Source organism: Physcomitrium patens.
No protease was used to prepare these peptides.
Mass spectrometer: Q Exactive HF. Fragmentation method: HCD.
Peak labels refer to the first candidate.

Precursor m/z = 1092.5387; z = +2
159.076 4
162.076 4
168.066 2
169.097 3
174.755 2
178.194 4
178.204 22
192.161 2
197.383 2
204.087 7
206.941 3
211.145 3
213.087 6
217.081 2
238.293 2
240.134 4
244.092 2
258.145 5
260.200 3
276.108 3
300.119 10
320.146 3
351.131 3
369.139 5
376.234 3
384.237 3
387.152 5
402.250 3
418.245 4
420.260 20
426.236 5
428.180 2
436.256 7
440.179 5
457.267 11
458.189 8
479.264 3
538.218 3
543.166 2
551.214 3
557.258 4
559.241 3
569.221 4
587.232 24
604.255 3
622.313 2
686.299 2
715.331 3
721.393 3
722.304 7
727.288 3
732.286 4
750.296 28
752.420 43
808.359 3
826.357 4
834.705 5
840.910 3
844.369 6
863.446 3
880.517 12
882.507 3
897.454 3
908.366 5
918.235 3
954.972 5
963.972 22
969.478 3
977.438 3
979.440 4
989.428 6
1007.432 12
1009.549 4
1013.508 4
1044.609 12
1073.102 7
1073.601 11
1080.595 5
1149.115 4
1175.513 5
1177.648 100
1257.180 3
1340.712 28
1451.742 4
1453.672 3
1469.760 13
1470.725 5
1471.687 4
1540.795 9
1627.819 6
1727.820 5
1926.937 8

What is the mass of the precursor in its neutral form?
2183.063 Da, found by subtracting 1.00728 from the m/z and multiplying the difference by 2.

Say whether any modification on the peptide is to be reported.
No, there is none to report.

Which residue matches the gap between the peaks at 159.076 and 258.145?
The spacing of 99.069 matches valine (V), whose residue mass is 99.068.

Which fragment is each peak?
159.076	b2
169.097	internal-PA
211.145	internal-PL
213.087	internal-PD
240.134	b3-H2O
258.145	b3
300.119	internal-PDS
387.152	internal-PDSS
426.236	internal-PAEK
457.267	y4
458.189	internal-PDSSA
557.258	b6
587.232	internal-PDSSAE
715.331	b8
752.420	y7
826.357	b9-H2O
844.369	b9
880.517	y8
954.972	y18-H2O++
963.972	y18++
969.478	b19++
979.440	a10
989.428	b10-H2O
1007.432	b10
1009.549	y9
1013.508	y19++
1080.595	y10
1175.513	b12
1177.648	y11
1340.712	y12
1451.742	y13-H2O
1469.760	y13
1540.795	y14
1627.819	y15
1727.820	b17
1926.937	y18

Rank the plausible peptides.
SAVPDSSAEYPAEKPPTPLLD
Match confidence: very strong, 99%
Competing matches: none

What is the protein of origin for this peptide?
1-deoxy-D-xylulose-5-phosphate synthase (LOC112273705, A9RQM1), residues 67 to 87.

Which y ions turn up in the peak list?
y4, y7, y8, y9, y10, y11, y12, y13, y14, y15, y18 and y19.

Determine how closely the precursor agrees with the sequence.
The m/z should be 1092.5390 in theory, so the error is -0.3 ppm.